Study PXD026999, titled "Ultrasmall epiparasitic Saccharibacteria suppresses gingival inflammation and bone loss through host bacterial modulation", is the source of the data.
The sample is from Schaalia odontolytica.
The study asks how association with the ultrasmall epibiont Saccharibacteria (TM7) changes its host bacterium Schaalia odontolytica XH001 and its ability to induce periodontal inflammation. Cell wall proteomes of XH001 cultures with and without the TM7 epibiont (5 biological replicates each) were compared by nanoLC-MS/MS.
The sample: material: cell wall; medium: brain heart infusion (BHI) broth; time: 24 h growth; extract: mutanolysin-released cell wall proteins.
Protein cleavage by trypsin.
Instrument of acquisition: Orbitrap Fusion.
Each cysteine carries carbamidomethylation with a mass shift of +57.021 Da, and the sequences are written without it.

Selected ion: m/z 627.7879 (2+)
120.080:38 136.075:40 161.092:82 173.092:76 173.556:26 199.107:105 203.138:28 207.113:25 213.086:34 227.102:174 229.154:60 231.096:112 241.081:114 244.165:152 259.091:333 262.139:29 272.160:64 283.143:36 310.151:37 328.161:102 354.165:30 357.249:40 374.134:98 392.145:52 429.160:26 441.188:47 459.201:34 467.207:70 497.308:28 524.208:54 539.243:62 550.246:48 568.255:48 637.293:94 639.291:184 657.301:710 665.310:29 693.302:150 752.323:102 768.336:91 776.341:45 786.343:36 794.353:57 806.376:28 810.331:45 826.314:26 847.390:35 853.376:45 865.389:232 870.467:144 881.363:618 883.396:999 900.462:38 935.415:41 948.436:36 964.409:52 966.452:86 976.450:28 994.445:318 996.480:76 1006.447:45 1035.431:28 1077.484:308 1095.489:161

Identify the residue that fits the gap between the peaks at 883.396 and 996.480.
Difference 113.084, in line with leucine or isoleucine (L/I) (residue mass 113.084).

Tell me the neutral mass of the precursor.
1253.561 Da, calculated as (m/z − 1.00728) × 2.

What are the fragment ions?
- 173.092: y2-H2O
- 199.107: internal PT
- 227.102: internal PE
- 231.096: a2
- 241.081: b2-H2O
- 259.091: b2
- 310.151: y3-H2O
- 328.161: y3
- 354.165: b3-H2O
- 441.188: y4-H2O
- 459.201: y4
- 467.207: internal PTMH
- 568.255: internal PTMHT
- 639.291: y6-H2O
- 657.301: y6
- 693.302: internal PEPTMH
- 768.336: y7-H2O
- 786.343: y7
- 865.389: y8-H2O
- 883.396: y8
- 996.480: y9

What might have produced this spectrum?
  EELPEPTMHTA - almost certain

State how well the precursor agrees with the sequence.
Since the calculated m/z is 627.7872, the error works out to +1.2 ppm.

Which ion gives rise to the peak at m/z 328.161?
Peak m/z 328.161 -> y3: the last 3 residues (HTA), charge 1+.